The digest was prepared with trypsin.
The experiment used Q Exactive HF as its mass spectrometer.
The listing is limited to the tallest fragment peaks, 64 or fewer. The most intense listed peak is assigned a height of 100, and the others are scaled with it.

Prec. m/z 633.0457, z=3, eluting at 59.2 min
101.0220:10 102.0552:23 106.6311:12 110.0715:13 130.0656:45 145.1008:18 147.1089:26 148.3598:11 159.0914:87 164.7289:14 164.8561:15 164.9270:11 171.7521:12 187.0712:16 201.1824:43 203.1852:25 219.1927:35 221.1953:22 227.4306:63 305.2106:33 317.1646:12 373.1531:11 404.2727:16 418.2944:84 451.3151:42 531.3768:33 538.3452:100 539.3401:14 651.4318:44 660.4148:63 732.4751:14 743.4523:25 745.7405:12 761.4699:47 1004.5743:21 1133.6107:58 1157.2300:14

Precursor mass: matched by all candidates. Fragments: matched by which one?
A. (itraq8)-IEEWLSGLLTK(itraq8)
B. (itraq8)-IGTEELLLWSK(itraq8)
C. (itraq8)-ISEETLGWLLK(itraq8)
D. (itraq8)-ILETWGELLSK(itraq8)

Candidate D. Matches (b and y ions) = 2 for A, 3 for B, 2 for C and 9 for D.

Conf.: 99%
Peak identities:
- 451.3151: y1
- 538.3452: y2
- 651.4318: y3
- 418.2944: b1
- 531.3768: b2
- 660.4148: b3
- 761.4699: b4
- 1004.5743: b6
- 1133.6107: b7
- 743.4523: b4-18
- 187.0712: int. GE
- 102.0552: imm E
- 159.0914: imm W
- 305.2106: tag ion